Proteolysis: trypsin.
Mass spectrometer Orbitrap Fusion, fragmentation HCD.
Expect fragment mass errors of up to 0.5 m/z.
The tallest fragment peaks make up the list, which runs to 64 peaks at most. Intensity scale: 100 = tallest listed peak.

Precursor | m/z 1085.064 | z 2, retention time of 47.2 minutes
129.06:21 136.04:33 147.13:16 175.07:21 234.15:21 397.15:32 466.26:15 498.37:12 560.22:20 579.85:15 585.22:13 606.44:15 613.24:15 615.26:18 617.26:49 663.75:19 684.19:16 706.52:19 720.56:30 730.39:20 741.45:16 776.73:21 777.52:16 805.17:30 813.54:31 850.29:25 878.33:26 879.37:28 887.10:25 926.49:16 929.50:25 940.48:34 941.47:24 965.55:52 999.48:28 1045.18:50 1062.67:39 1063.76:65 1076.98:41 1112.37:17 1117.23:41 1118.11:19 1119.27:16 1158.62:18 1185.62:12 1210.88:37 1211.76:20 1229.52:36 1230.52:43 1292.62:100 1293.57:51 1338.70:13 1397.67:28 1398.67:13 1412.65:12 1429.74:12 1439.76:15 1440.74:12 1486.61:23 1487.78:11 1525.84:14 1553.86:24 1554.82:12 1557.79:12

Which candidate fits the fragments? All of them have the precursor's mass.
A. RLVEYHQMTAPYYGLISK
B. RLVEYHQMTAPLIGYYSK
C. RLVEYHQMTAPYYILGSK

B, sequence RLVEYHQMTAPLIGYYSK. Counting the matched b and y ions gives 11 for A, 20 for B and 11 for C.

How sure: 0.99
Peak labels: [(147.13, "y1+"), (234.15, "y2+"), (397.15, "y3+"), (560.22, "y4+"), (617.26, "y5+"), (730.39, "y6+"), (940.48, "y8+"), (1112.37, "y10+"), (498.37, "b4+"), (926.49, "b7+"), (1158.62, "b9+"), (579.85, "b9++"), (1229.52, "b10+"), (615.26, "b10++"), (663.75, "b11++"), (1439.76, "b12+"), (720.56, "b12++"), (887.10, "b15++"), (129.06, "a1+ or y1-H2O+"), (1076.98, "precursor-NH3++"), (136.04, "immonium Y"), (941.47, "y8+ isotope"), (1440.74, "b12+ isotope")]